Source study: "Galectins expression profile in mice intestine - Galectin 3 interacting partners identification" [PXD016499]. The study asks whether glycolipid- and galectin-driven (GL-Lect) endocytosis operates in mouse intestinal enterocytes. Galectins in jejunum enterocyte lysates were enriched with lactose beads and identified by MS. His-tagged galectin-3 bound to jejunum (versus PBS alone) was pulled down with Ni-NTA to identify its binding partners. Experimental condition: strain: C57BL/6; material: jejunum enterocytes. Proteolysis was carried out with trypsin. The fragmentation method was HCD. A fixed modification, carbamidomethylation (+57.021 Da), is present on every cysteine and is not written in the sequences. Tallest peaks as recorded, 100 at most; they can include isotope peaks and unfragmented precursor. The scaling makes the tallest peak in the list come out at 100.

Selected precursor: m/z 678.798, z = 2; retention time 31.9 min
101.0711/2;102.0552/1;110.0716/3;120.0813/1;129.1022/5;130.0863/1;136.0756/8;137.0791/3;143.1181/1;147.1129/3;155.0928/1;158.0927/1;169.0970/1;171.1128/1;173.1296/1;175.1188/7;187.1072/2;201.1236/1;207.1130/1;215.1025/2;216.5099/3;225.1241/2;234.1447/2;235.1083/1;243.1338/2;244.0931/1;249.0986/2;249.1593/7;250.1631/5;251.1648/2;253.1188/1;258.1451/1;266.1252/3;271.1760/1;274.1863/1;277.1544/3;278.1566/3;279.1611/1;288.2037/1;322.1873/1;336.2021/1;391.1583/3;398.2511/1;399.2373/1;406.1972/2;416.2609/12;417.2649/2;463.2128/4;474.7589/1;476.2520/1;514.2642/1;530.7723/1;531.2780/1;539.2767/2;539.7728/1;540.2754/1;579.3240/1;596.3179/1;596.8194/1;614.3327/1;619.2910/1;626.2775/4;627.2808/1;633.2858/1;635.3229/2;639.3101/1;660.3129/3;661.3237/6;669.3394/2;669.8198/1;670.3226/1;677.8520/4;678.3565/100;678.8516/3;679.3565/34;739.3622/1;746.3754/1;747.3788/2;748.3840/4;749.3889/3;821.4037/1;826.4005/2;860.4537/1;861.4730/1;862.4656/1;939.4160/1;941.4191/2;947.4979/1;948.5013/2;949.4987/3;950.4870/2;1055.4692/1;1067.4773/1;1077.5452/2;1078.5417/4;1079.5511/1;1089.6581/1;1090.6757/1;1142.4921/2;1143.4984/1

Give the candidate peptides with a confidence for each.
VDSNDSLYGGDSK, 99%

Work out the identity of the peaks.
147.11 -> y_1; 234.14 -> y_2; 406.20 -> y_4; 463.21 -> y_5; 626.28 -> y_6; 739.36 -> y_7; 826.40 -> y_8; 941.42 -> y_9; 1055.47 -> y_10; 1142.49 -> y_11; 215.10 -> b_2; 129.10 -> y_1-H2O; 130.09 -> y_1-NH3; 187.11 -> a_2; 136.08 -> imm Y; 627.28 -> y_6 isotope; 1143.50 -> y_11 isotope